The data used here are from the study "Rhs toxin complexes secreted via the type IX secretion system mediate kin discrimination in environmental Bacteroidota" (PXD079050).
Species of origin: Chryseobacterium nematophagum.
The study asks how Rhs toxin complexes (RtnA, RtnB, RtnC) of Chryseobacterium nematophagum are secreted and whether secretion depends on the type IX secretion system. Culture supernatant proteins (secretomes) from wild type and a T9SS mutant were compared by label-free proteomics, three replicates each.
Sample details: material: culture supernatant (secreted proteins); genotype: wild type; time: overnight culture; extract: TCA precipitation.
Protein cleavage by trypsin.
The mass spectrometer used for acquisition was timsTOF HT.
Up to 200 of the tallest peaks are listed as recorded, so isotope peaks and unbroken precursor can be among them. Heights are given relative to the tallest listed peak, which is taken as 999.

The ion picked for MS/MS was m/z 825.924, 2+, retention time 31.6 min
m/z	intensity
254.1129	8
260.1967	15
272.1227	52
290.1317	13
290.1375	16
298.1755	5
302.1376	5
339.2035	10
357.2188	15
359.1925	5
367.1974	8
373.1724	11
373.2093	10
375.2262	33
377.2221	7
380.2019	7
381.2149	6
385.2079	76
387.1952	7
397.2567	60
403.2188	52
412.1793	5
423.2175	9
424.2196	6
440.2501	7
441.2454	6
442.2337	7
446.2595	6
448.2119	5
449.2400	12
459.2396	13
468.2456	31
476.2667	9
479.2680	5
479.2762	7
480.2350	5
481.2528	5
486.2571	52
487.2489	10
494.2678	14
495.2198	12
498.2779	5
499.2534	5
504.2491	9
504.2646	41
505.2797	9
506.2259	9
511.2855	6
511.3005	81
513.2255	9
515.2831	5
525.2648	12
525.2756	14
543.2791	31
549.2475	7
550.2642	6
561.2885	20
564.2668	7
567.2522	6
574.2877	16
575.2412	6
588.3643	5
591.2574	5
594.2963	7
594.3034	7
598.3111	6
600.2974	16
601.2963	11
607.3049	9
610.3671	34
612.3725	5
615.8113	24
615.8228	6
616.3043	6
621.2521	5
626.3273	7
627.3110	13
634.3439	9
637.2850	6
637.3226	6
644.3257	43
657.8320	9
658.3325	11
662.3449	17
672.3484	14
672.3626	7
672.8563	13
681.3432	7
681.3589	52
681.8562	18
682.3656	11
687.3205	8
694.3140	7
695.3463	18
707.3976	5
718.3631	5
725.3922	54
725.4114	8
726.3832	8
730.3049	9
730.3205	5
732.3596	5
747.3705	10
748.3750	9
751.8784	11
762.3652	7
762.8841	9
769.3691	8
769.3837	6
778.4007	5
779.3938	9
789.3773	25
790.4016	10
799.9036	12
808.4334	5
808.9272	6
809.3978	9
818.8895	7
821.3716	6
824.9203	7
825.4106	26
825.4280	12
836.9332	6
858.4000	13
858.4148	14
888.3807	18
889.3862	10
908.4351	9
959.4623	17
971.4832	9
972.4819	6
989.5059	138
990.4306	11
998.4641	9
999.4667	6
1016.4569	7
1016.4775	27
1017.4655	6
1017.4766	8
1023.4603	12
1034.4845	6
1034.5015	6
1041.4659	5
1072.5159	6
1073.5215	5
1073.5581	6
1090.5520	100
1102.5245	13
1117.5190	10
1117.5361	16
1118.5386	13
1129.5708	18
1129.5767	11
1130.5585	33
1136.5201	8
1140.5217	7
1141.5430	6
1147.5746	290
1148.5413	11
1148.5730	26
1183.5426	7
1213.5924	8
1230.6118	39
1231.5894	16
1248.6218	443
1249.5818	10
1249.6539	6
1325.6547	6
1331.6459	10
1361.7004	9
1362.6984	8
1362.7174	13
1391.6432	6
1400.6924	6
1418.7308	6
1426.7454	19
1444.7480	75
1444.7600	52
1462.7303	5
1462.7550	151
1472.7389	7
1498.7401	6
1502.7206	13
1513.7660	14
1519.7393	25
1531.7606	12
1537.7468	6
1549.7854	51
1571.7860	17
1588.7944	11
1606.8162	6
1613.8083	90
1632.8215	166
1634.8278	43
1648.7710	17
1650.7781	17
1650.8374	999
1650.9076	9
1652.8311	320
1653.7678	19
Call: TSTITGTYTDVNHKL (near certain)
Modified residues: none
Elemental formula: C71H115N19O26
Calculated monoisotopic mass: 1649.8261 Da
Explained intensity: 62%
Peptide ends: one end was not made by the enzyme
Order taken from the database: Y8-T9
Ions assigned: y2 +KL 260.1967, y3 +H 397.2567, y4 +N 511.3005, y5 +V 610.3671, y6 +D 725.3922, y8 +YT 989.5059, y9 +T 1090.5520, y10 +G 1147.5746, y10²⁺ 574.2877, y11 +T 1248.6218, y12 +I 1361.7004, y12²⁺ 681.3589, y13 +T 1462.7550, y14 +S 1549.7854, b3 +TST 290.1375, b4 +I 403.2188, b5 +T 504.2646, b6 +G 561.2885, b10 1041.4659, b13 +VNH 1391.6432, b14 +K 1519.7393, y4-NH3 494.2678, y7-H2O 808.4334, y10-H2O 1129.5708, y10-NH3 1130.5585, y11-H2O 1230.6118, y11-NH3 1231.5894, y11-H2O²⁺ 615.8113, y11-NH3²⁺ 616.3043, y12-H2O²⁺ 672.3484, y13-H2O 1444.7480, b3-H2O 272.1227, b4-H2O 385.2079, b5-H2O 486.2571, b6-H2O 543.2791, b7-H2O 644.3257, b9-H2O 908.4351, b10-H2O 1023.4603, b13-H2O²⁺ 687.3205, b14-NH3 1502.7206, a4 375.2262, prec 1650.8374, int. TITG 373.2093, int. NHK 380.2019, int. VNHK 479.2762, y12-H2O²⁺ iso1 672.8563, y12²⁺ iso1 681.8562, y10 iso1 1148.5730, y12 iso1 1362.6984